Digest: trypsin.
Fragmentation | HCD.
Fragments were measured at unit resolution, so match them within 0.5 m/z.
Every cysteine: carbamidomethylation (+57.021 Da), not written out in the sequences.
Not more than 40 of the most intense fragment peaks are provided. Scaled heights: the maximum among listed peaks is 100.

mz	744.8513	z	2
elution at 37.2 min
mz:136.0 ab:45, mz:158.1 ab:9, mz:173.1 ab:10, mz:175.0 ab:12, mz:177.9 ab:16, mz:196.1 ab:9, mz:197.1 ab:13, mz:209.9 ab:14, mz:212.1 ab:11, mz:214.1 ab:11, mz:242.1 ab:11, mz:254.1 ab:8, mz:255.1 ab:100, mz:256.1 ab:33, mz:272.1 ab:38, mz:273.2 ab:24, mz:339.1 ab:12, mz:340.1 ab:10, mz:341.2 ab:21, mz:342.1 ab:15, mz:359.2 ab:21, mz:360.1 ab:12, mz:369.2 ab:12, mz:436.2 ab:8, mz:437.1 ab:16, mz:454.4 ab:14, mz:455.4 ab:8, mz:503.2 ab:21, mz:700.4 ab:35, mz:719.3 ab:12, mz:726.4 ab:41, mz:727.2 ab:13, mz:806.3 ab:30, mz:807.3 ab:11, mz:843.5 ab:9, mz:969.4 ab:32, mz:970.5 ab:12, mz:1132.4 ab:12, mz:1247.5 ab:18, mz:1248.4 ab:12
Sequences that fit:
#1 QLDYYSTDTQVR (confidence 0.99)
PTMs: none | Elemental formula: C64H97N17O24 | Monoisotopic mass: 1487.6892 Da | Bonds covered: 7 of 11 | Specificity: one end was not made by the enzyme
Identified fragments:
mz:136.0 ab:45 "Imm-Y", mz:158.1 ab:9 "y1-NH3", mz:173.1 ab:10 "?", mz:175.0 ab:12 "y1", mz:177.9 ab:16 "?", mz:196.1 ab:9 "?", mz:197.1 ab:13 "?", mz:209.9 ab:14 "?", mz:212.1 ab:11 "?", mz:214.1 ab:11 "a2", mz:242.1 ab:11 "b2", mz:254.1 ab:8 "?", mz:255.1 ab:100 "?", mz:256.1 ab:33 "?", mz:272.1 ab:38 "?", mz:273.2 ab:24 "?", mz:339.1 ab:12 "b3-H2O", mz:340.1 ab:10 "?", mz:341.2 ab:21 "?", mz:342.1 ab:15 "?", mz:359.2 ab:21 "?", mz:360.1 ab:12 "?", mz:369.2 ab:12 "?", mz:436.2 ab:8 "?", mz:437.1 ab:16 "?", mz:454.4 ab:14 "?", mz:455.4 ab:8 "?", mz:503.2 ab:21 "y4", mz:700.4 ab:35 "?", mz:719.3 ab:12 "y6", mz:726.4 ab:41 "?", mz:727.2 ab:13 "?", mz:806.3 ab:30 "y7", mz:807.3 ab:11 "y7+i", mz:843.5 ab:9 "?", mz:969.4 ab:32 "y8", mz:970.5 ab:12 "y8+i", mz:1132.4 ab:12 "y9", mz:1247.5 ab:18 "y10", mz:1248.4 ab:12 "y10+i"